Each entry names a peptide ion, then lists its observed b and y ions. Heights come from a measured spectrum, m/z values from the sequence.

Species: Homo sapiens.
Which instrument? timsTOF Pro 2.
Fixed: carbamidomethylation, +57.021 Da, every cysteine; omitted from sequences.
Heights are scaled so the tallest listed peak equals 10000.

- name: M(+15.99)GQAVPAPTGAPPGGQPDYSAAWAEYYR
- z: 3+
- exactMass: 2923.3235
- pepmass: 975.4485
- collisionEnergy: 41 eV
- [869.419,10000] b9
- [503.228,9966] b5
- [404.160,7861] b4
- [810.360,5791] y13²⁺
- [746.331,5757] y12²⁺
- [964.434,5264] y17²⁺
- [671.318,4539] b7
- [1211.559,4407] y23²⁺
- [1433.684,4277] b16
- [338.182,3979] y2
- [887.405,3882] y6
- [1029.479,3782] y8
- [630.288,3586] y4
- [333.123,3552] b3
- [701.325,3521] y5
- [1028.463,3420] y19²⁺
- [768.371,3389] b8
- [501.246,3354] y3
- [1163.032,3354] y22²⁺
- [926.440,3289] b10
- [1116.511,3191] y9
- [1127.514,2896] y21²⁺
- [1191.583,2729] b13
- [1279.574,2500] y10
- [997.477,2073] b11
- [958.442,1250] y7
END

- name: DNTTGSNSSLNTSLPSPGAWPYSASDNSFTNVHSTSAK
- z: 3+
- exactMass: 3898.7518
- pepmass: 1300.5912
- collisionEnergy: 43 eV
- [843.432,10000] y8
- [576.226,9478] b6
- [956.937,8037] y18²⁺
- [1254.575,7861] y24²⁺
- [1114.006,6245] y21²⁺
- [826.879,3699] y16²⁺
- [1392.624,1849] b14
- [747.845,1503] y14²⁺
END

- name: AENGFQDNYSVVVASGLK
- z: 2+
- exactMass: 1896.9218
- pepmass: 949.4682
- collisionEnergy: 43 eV
- [859.525,10000] y9
- [1039.412,6484] b9
- [574.356,6436] y6
- [1379.717,6338] y13
- [404.250,6089] y4
- [475.287,5200] y5
- [762.305,5146] b7
- [372.151,4802] b4
- [1526.785,4258] y14
- [673.424,2920] y7
- [519.220,2426] b5
END

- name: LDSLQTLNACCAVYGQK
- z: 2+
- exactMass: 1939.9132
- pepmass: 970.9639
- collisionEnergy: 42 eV
- [495.256,10000] y4
- [658.341,8442] b6
- [665.362,7666] y6
- [771.425,7485] b7
- [985.423,7065] y8
- [557.293,5747] b5
- [1170.503,3953] y10
- [956.505,3413] b9
- [1056.460,3293] y9
END

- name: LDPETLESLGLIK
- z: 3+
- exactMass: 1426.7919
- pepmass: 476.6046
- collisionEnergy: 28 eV
- [630.419,10000] y6
- [543.386,7402] y5
- [556.261,6650] b5
- [759.461,6475] y7
- [260.197,6211] y2
- [430.302,5508] y4
- [973.593,4714] y9
- [600.348,4404] y11²⁺
- [669.345,4229] b6
END

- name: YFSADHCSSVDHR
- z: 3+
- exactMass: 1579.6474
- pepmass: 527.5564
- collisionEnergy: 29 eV
- [635.765,10000] y11²⁺
- [499.217,7783] y8²⁺
- [592.249,5200] y10²⁺
- [311.139,4832] b2
- [526.273,4460] y4
- [556.731,4399] y9²⁺
- [312.178,4092] y2
- [700.337,3262] y6
- [427.205,3140] y3
- [709.299,3140] y12²⁺
- [997.427,2954] y8
- [398.171,2339] b3
- [860.368,2153] y7
END

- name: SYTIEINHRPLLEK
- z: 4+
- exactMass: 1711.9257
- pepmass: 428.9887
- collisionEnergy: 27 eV
- [731.922,10000] y12²⁺
- [624.857,9712] y10²⁺
- [560.335,9028] y9²⁺
- [503.793,8398] y8²⁺
- [446.772,7827] y7²⁺
- [599.376,7314] y5
- [755.477,5942] y6
- [681.399,5371] y11²⁺
- [892.536,5088] y7
- [1006.579,4343] y8
- [502.324,1714] y4
END

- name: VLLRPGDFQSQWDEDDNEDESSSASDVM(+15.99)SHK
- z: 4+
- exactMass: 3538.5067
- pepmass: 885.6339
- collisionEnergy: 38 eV
- [1149.932,10000] y20²⁺
- [698.288,9111] y13²⁺
- [836.410,8770] b14²⁺
- [445.705,8569] y8²⁺
- [576.253,8569] y11²⁺
- [819.831,8472] y15²⁺
- [513.790,8228] b9²⁺
- [762.810,8179] y14²⁺
- [518.239,8081] y4
- [371.204,7930] y3
- [999.379,7930] y18²⁺
- [410.187,7783] y7²⁺
- [714.375,7734] b12²⁺
- [1026.573,7144] b9
- [771.889,6997] b13²⁺
- [1056.893,6948] y19²⁺
- [621.336,6699] b11²⁺
- [819.367,6455] y7
- [557.306,6255] b10²⁺
- [890.404,6206] y8
- [640.775,6060] y12²⁺
- [1241.664,5664] b11
- [1064.468,4778] y10
- [1257.478,4778] y22²⁺
- [751.446,4580] b7
- [877.344,4434] y16²⁺
- [482.345,4236] b4
- [898.515,3892] b8
- [636.419,3645] b6
- [617.308,3203] y5
- [977.436,2710] y9
- [1113.605,837] b10
END

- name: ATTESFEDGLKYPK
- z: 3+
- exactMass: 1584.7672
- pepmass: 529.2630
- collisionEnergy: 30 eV
- [707.348,10000] y12²⁺
- [648.408,8667] y5
- [757.872,8428] y13²⁺
- [656.825,8188] y11²⁺
- [407.229,8145] y3
- [1312.642,7808] y11
- [475.253,6855] y8²⁺
- [820.456,6523] y7
- [244.166,6001] y2
- [535.324,5381] y4
- [949.499,5239] y8
- [705.429,4951] y6
- [592.303,4856] y10²⁺
END

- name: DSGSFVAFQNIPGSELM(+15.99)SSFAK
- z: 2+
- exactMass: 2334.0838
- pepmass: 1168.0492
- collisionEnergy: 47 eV
- [593.257,10000] b6
- [939.421,9595] b9
- [347.120,8687] b4
- [1166.548,7627] b11
- [1169.551,6968] y11
- [1524.736,6665] y14
- [494.188,6616] b5
- [539.282,6514] y5
- [1396.678,6416] y13
- [928.444,6011] y8
- [799.402,5859] y7
- [1053.464,5605] b10
- [664.294,5303] b7
- [811.362,4646] b8
END

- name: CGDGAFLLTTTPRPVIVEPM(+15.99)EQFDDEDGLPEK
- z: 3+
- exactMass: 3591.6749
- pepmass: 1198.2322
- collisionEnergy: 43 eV
- [276.155,10000] y2
- [461.145,10000] b5
- [1228.586,10000] y21²⁺
- [695.843,9243] b13²⁺
- [608.213,8691] b6
- [1292.564,8413] y11
- [834.381,7861] b8
- [1329.634,7656] y23²⁺
- [333.086,7036] b3
- [899.980,6416] b17²⁺
- [1137.525,6138] b11
- [721.297,4690] b7
- [935.429,3999] b9
END

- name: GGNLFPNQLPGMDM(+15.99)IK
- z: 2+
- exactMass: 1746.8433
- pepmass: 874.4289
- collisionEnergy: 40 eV
- [941.484,10000] b9
- [807.374,9448] y7
- [229.093,8896] b3
- [920.458,7559] y8
- [522.259,6772] y4
- [489.246,1181] b5
END

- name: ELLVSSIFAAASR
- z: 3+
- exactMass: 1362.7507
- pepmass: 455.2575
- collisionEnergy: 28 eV
- [475.262,10000] y5
- [404.225,5146] y4
- [356.218,4814] b3
- [622.331,4524] y6
- [455.286,4109] b4
- [333.188,2822] y3
END

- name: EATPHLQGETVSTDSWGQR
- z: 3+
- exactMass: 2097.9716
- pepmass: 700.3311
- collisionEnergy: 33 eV
- [536.246,10000] b5
- [936.417,8970] y8
- [482.230,8237] b9²⁺
- [733.842,8237] b14²⁺
- [748.337,6543] y6
- [633.310,5811] y5
- [1064.501,5664] b10
- [676.328,809] b13²⁺
END